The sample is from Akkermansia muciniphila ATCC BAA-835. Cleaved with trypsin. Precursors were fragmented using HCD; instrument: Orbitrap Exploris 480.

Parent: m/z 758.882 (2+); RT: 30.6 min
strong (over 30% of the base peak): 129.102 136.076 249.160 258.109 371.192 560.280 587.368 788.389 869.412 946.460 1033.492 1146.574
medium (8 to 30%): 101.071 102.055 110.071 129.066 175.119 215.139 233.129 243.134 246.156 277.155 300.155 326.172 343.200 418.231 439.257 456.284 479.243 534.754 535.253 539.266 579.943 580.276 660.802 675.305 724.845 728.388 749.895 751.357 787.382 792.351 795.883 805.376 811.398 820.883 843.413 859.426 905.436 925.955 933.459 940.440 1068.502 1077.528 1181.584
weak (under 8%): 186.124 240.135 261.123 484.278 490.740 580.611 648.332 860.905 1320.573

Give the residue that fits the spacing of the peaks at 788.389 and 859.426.
Spacing 71.037 -> alanine (A), residue mass 71.037.

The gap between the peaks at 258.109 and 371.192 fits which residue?
Gap of 113.083 observed, consistent with residue mass 113.084 for leucine or isoleucine (L/I).

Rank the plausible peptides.
AGELLSSALDGAADAR
P(correct): 0.99

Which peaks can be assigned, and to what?
1033.492 is y11, 258.109 is b3, 946.460 is y10, 1146.574 is y12, 371.192 is b4, 560.280 is y6, 788.389 is y8, 246.156 is y2, 859.426 is y9, 675.305 is y7, 175.119 is y1, 101.071 is a2, 129.066 is b2, 102.055 is immonium E, 456.284 is a5, 300.155 is internal GEL, 343.200 is a4, 484.278 is b5

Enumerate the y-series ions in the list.
y1, y2, y6, y7, y8, y9, y10, y11 and y12.

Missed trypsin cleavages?
The peptide contains none.

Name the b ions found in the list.
b2, b3, b4 and b5.